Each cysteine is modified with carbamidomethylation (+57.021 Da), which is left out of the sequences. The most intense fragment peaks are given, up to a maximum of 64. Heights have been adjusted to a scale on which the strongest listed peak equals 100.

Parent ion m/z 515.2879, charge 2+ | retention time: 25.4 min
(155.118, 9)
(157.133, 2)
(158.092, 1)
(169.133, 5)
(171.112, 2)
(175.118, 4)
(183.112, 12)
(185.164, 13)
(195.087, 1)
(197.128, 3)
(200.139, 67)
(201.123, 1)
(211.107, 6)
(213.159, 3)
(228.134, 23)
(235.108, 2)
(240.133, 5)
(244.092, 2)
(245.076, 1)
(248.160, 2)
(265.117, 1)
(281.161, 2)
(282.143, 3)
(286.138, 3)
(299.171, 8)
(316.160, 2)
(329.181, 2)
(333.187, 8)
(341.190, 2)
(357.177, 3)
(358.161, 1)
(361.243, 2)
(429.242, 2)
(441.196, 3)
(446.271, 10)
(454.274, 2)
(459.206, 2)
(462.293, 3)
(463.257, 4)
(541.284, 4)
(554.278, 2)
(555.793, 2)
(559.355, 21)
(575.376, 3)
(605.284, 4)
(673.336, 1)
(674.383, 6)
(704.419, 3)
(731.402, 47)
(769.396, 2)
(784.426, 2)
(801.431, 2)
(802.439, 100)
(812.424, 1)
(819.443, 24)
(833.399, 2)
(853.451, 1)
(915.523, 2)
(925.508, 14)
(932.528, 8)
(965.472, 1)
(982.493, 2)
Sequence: unidentified

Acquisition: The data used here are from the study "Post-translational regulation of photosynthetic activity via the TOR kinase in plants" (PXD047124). The material is from Nicotiana benthamiana. The peptides result from digestion with trypsin. Run on Q Exactive, fragmented with HCD.